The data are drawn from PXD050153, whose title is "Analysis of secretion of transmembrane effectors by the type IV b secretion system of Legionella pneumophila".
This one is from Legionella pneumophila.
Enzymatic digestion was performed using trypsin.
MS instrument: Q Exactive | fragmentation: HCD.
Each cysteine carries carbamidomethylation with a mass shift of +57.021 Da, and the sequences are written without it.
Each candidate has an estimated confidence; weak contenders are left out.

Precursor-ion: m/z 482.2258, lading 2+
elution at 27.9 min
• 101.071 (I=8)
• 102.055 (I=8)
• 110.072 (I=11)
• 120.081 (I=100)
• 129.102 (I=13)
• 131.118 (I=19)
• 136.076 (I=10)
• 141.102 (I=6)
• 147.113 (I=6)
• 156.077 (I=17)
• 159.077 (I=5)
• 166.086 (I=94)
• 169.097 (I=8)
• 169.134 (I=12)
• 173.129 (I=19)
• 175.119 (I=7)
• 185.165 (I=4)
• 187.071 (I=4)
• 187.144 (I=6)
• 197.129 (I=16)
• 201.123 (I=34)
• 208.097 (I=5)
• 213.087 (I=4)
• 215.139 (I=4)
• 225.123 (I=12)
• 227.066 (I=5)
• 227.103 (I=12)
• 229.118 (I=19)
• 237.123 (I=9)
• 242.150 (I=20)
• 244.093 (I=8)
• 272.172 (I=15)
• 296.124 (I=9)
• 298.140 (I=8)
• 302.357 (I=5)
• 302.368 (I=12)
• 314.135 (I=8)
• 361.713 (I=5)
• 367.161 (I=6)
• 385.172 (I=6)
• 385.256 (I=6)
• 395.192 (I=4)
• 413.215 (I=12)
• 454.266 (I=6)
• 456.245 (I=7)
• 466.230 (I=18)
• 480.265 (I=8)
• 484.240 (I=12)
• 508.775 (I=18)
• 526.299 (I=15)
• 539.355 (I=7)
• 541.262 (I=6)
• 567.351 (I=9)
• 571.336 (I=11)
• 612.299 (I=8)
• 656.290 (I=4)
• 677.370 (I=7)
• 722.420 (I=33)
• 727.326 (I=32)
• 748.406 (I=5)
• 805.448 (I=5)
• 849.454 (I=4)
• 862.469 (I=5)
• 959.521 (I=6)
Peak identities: 166.086 y1, 237.123 y2, 169.097 b2, 298.140 b3, 385.172 b4, 484.240 b5, 612.299 b6, 727.326 b7, 367.161 b4-H2O, 466.230 b5-H2O, 141.102 a2, 456.245 a5, 296.124 internal PES-H2O, 314.135 internal PES, 541.262 internal PESVQ, 656.290 internal PESVQD, 101.071 imm(Q), 102.055 imm(E), 120.081 imm(F)
Proposed peptide: APESVQDAF
Conf.: 99%
Alternatives: n/a
Modifications: none
Calculated mass: 962.4345 Da
Mass error: +2.6 ppm
Explained intensity: 43%
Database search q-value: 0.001
Protein: Protein HflK (hflK, A0A378K252)
Neutral mass: 962.437 Da
Cleavage: one end was not made by the enzyme
Order not fixed by the main ion series: A1-P2